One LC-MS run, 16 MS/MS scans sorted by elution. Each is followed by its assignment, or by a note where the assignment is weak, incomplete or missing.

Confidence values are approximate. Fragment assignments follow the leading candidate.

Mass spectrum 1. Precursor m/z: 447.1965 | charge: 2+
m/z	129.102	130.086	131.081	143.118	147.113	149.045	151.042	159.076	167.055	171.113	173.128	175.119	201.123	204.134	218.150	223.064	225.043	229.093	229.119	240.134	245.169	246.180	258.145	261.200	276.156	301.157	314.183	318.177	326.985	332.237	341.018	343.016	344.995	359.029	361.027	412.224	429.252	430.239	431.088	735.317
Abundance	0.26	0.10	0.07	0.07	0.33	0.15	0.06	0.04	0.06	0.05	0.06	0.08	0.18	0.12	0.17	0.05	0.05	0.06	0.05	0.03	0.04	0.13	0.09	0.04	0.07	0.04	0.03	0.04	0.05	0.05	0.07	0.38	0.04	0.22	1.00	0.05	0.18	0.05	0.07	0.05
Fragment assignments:
y1 147.113
y2 218.150
y7 735.317
b2 159.076
y1-H2O 129.102
y1-NH3 130.086
y2-NH3 201.123
a2 131.081
Best match: SAADDSEAK
P(correct): 90%
Monoisotopic mass: 892.3774 Da; From protein: Nucleoprotein TPR (TPR, P12270); Residues: 291-299; Protein's organism: Homo sapiens

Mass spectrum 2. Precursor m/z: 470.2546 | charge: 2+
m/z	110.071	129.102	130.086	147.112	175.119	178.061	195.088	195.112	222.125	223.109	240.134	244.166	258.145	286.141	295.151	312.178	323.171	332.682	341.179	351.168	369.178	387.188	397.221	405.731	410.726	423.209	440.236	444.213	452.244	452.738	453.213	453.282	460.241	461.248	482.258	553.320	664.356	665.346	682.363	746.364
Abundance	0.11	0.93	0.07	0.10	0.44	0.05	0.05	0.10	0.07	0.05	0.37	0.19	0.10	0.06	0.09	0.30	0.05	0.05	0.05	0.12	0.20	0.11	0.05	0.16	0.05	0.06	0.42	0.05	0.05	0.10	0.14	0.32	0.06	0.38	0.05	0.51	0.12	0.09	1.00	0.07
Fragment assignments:
y1 175.119
y2 312.178
y3 440.236
y4 553.320
y5 682.363
y6 2+ 405.731
b2 258.145
b3 387.188
y2-NH3 295.151
y3-NH3 423.209
y5-H2O 664.356
y5-H2O 2+ 332.682
y6-NH3 2+ 397.221
b2-H2O 240.134
b3-H2O 369.178
b4-H2O 482.258
prec-H2O 2+ 461.248
imm. H 110.071
Best match: EKELQHR
P(correct): 99%
Monoisotopic mass: 938.4934 Da; From protein: Cell division cycle 5-like protein (CDC5L, Q99459); Residues: 781-787; Protein's organism: Homo sapiens

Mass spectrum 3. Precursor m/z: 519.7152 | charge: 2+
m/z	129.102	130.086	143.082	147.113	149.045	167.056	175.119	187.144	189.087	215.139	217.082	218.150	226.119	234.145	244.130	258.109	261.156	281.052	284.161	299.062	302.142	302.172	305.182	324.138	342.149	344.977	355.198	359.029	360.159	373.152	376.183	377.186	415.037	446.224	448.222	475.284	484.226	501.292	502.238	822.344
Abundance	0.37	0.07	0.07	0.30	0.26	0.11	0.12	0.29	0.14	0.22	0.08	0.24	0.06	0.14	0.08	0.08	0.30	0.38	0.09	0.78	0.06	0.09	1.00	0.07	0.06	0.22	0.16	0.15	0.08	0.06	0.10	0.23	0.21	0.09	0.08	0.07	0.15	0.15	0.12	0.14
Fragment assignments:
y1 147.113
y2 234.145
y4 446.224
y8 822.344
b2 217.082
y1-H2O 129.102
y1-NH3 130.086
a2 189.087
Best match: SESDSSPDSK
P(correct): 90%
Monoisotopic mass: 1037.4149 Da; From protein: Serine/arginine repetitive matrix protein 2 (SRRM2, Q9UQ35); Residues: 1557-1566; Protein's organism: Homo sapiens

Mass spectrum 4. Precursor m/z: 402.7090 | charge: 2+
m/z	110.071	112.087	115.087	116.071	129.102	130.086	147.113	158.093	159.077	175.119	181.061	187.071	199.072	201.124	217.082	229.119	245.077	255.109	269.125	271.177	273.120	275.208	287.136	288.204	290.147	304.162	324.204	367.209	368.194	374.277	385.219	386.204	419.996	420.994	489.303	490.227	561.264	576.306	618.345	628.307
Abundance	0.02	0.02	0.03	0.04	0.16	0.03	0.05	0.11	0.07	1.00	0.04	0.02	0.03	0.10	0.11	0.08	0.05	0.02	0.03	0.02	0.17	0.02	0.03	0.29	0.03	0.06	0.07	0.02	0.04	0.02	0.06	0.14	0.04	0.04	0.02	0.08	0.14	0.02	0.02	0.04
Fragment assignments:
y1 147.113
y2 275.208
y3 374.277
y4 489.303
y5 618.345
b2 187.071
y1-H2O 129.102
y1-NH3 130.086
a2 159.077
Best match: DAEDVKK
P(correct): 90%
Monoisotopic mass: 803.4025 Da

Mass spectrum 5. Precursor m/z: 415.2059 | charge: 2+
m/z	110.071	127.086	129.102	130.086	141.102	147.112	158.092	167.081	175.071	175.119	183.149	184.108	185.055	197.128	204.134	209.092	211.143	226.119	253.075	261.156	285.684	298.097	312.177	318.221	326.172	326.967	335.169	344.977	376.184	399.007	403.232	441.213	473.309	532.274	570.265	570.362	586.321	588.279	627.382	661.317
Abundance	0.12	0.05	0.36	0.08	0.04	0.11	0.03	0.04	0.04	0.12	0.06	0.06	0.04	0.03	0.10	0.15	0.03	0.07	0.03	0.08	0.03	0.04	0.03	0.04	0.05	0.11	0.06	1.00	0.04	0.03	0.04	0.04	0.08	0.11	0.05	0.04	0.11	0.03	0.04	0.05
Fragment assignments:
y1 147.112
y6 661.317
y1-H2O 129.102
y1-NH3 130.086
b4-H2O 335.169
a2 141.102
Best match: APPSSQDK
P(correct): 90%
Monoisotopic mass: 828.3977 Da; From protein: Polyadenylate-binding protein-interacting protein 1 (PAIP1, Q9H074); Residues: 96-103; Protein's organism: Homo sapiens

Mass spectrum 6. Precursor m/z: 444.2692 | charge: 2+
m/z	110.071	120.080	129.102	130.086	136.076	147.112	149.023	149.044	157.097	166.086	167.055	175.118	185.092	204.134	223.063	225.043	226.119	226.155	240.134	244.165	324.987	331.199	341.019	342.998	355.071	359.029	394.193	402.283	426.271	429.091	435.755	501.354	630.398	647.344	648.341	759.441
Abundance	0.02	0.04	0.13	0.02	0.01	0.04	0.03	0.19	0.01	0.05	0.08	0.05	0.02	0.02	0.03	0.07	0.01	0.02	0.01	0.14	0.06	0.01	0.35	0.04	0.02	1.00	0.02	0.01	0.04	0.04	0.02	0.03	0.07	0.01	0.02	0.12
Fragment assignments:
y1 175.118
y3 402.283
y4 501.354
y5 630.398
y6 759.441
b2-H2O 240.134
prec-NH3 2+ 435.755
Best match: KEEVVKR
P(correct): 90%
Monoisotopic mass: 886.5236 Da; From protein: Regulator of nonsense transcripts 3B (UPF3B, Q9BZI7); Residues: 422-428; Protein's organism: Homo sapiens

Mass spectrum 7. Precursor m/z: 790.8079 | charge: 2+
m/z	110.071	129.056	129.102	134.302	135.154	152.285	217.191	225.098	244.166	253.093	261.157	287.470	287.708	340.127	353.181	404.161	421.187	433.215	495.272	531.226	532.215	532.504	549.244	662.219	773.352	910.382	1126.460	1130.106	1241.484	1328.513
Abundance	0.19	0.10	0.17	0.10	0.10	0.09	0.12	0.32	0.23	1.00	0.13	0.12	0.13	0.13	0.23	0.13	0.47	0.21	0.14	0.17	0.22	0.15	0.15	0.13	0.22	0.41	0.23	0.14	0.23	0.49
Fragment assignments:
y4 433.215
y9 910.382
y11 1126.460
y12 1241.484
y13 1328.513
b2 253.093
b3 340.127
a2 225.098
imm. H 110.071
Best match: DHSDSESTSSDNSGR
P(correct): 90%
Monoisotopic mass: 1579.5982 Da; From protein: Lysine-specific demethylase 6A (KDM6A, O15550); Residues: 1059-1073; Protein's organism: Homo sapiens

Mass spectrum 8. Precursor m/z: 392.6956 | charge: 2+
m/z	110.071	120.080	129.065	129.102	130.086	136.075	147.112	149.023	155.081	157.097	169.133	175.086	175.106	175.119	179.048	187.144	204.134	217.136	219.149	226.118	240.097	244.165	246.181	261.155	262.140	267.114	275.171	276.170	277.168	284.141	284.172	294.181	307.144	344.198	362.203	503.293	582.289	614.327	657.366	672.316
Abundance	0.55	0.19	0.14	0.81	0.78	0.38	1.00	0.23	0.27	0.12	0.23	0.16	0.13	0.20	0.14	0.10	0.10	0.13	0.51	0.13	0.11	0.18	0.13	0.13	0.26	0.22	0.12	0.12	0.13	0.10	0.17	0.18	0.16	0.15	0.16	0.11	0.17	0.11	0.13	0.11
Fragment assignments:
y1 147.112
y2 261.155
y3 362.203
y5 582.289
y1-H2O 129.102
y1-NH3 130.086
y3-H2O 344.198
a2 175.106
imm. Y 136.075
Best match: TTGYTNK
P(correct): 95%
Monoisotopic mass: 783.3763 Da; From protein: 3'-5' RNA helicase YTHDC2 (YTHDC2, Q9H6S0); Residues: 386-392; Protein's organism: Homo sapiens

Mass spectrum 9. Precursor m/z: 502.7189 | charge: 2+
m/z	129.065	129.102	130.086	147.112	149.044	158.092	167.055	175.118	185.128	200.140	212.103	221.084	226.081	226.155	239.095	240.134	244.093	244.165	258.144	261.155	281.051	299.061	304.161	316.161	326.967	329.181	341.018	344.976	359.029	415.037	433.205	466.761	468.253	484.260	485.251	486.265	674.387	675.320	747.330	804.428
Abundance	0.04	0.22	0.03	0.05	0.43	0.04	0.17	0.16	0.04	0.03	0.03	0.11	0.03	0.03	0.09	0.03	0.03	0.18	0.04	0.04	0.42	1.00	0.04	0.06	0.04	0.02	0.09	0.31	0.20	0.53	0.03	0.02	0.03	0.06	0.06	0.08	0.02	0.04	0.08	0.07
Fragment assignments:
y1 175.118
y2 304.161
y3 433.205
y6 747.330
y1-NH3 158.092
Best match: EQNEAEER
P(correct): 90%
Monoisotopic mass: 1003.4207 Da; From protein: Zinc finger protein 638 (ZNF638, Q14966); Residues: 1968-1975; Protein's organism: Homo sapiens

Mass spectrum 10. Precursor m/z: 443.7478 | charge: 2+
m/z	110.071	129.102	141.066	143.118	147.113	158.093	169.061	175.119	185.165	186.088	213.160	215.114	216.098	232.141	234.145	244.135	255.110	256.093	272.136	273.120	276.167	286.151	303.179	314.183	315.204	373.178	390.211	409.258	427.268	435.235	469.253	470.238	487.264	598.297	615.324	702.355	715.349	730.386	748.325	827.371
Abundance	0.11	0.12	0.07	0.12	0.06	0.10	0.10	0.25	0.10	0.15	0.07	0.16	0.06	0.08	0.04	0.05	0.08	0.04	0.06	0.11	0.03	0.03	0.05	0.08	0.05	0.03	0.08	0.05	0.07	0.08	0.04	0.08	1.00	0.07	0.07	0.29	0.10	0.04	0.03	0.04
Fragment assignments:
y1 175.119
y2 232.141
y3 303.179
y7 730.386
y1-NH3 158.093
y2-NH3 215.114
y3-NH3 286.151
prec-NH3 2+ 435.235
Best match: RQEAVAGR
P(correct): 99%
Monoisotopic mass: 885.4781 Da; From protein: TNF receptor-associated factor 2 (TRAF2, Q12933); Residues: 365-372; Protein's organism: Homo sapiens
Likely also present: ANSQPSAGR, charge 2, m/z 444.22; its peaks: b2 186.088, b3 273.120, y4 390.211, y5 487.264, y6 615.324, y7 702.355

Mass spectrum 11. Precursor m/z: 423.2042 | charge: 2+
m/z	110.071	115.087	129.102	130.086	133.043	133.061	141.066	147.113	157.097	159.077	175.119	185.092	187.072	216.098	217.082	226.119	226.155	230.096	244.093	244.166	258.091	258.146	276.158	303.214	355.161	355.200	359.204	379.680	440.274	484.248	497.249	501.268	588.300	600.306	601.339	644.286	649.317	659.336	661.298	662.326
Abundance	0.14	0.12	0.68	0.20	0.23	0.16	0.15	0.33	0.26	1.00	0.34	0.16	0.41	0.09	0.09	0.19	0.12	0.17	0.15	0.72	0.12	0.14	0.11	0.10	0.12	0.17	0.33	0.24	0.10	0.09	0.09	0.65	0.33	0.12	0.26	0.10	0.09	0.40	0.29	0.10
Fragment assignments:
y1 147.113
y2 244.166
y4 501.268
y5 588.300
y6 659.336
b2 187.072
y1-H2O 129.102
y1-NH3 130.086
y2-H2O 226.155
y3-H2O 355.200
a2 159.077
internal SQ 216.098
internal QEP 355.161
Best match: DAASQEPK
P(correct): 98%
Monoisotopic mass: 844.3927 Da; From protein: Pre-mRNA-splicing factor ATP-dependent RNA helicase DHX16 (DHX16, O60231); Residues: 345-352; Protein's organism: Homo sapiens

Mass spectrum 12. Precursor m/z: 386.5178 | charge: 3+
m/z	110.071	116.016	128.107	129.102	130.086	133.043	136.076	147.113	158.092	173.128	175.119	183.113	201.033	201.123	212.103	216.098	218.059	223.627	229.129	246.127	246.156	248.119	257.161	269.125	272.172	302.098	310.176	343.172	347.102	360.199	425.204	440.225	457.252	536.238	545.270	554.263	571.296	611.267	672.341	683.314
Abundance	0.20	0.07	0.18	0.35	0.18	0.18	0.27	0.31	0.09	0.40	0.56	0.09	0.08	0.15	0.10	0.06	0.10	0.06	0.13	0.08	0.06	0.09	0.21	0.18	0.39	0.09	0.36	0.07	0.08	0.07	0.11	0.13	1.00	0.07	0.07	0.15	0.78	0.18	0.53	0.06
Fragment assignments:
y1 175.119
y1-NH3 158.092
y3-H2O 343.172
imm. H 110.071
imm. C(cam) 133.043
Best match: KC(cam)IEEHADR
P(correct): 60%

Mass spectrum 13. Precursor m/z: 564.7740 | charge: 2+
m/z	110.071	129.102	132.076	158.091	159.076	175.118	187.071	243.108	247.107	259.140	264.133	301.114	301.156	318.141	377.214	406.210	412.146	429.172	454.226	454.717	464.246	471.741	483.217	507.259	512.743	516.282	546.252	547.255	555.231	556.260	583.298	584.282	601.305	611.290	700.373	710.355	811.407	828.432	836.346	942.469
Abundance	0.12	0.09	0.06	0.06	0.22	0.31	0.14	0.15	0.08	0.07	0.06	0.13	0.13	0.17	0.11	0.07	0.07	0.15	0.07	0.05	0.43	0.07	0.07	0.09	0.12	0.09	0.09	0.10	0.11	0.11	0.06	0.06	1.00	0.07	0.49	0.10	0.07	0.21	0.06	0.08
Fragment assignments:
y1 175.118
y3 377.214
y4 464.246
y5 601.305
y5 2+ 301.156
y6 700.373
y7 828.432
y8 942.469
y8 2+ 471.741
y9 2+ 507.259
b2 187.071
b3 301.114
b4 429.172
y1-NH3 158.091
y2-NH3 259.140
y5-H2O 583.298
y5-NH3 584.282
y7-NH3 811.407
y7-NH3 2+ 406.210
b4-NH3 412.146
b8-NH3 836.346
a2 159.076
prec-NH3 2+ 556.260
internal NQ 243.108
imm. H 110.071
Best match: DANQVHSTTR
P(correct): 99%
Monoisotopic mass: 1127.5319 Da; From protein: Interferon regulatory factor 2-binding protein 2 (IRF2BP2, Q7Z5L9); Residues: 443-452; Protein's organism: Homo sapiens

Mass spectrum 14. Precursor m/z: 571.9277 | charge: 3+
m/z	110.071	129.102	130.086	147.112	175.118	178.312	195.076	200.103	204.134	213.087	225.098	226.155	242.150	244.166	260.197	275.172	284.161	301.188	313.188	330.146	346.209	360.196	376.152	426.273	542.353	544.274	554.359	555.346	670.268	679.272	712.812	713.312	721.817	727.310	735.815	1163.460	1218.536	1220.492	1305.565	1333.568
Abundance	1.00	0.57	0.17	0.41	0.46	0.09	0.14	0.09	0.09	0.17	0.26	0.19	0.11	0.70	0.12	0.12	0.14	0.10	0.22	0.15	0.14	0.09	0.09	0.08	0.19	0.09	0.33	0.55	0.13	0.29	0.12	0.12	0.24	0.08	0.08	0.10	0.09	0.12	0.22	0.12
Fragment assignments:
y1 147.112
y2 244.166
b2 225.098
b12 2+ 679.272
b13 2+ 735.815
y1-H2O 129.102
y1-NH3 130.086
y2-H2O 226.155
b12-H2O 2+ 670.268
imm. H 110.071
Best match: HSENETSDREDGLPK
P(correct): 90%
Monoisotopic mass: 1712.7602 Da; From protein: Protein IWS1 homolog (IWS1, Q96ST2); Residues: 48-62; Protein's organism: Homo sapiens

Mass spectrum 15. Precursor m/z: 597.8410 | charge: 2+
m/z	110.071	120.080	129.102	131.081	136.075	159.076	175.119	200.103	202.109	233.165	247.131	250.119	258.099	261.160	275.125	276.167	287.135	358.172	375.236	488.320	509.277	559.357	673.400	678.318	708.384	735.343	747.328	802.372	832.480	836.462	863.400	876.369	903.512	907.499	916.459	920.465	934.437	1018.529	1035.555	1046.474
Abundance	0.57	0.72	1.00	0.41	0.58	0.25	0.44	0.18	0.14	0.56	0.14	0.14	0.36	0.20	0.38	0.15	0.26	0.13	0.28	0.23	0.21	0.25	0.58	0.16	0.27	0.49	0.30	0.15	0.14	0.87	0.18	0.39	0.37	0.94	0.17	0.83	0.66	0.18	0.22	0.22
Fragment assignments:
y8 832.480
y9 903.512
y1-H2O 129.102
imm. Y 136.075
Best match: YKASITALEAK
P(correct): 60%

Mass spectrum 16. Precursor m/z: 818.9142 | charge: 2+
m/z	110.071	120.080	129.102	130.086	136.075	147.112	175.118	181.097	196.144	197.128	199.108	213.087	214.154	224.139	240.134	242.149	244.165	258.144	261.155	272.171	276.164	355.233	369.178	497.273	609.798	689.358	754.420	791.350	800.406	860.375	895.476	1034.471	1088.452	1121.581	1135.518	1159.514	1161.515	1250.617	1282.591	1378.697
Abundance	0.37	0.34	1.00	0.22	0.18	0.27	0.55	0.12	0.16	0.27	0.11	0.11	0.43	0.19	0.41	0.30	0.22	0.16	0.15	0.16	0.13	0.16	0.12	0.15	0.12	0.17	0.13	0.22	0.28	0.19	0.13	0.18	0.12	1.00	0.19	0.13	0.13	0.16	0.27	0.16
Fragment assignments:
y1 147.112
y2 261.155
y6 689.358
y9 1034.471
y10 1135.518
y11 1282.591
b2 242.149
b3 355.233
y1-H2O 129.102
y1-NH3 130.086
b2-H2O 224.139
a2 214.154
imm. F 120.080
Best match: QLIFTTEDNGKENK
P(correct): 99%
Monoisotopic mass: 1635.8104 Da; From protein: Translin-associated protein X (TSNAX, Q99598); Residues: 151-164; Protein's organism: Homo sapiens

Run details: The sample was obtained from Homo sapiens. Conditions of this sample: strain: HEK293T; material: cells; genotype: overexpression of Flag-tagged Amuc_2172; treatment: bait: Flag-Amuc_2172; extract: anti-Flag immunoprecipitation. The proteins underwent trypsin digestion. Which instrument and fragmentation? Orbitrap Fusion Lumos and HCD.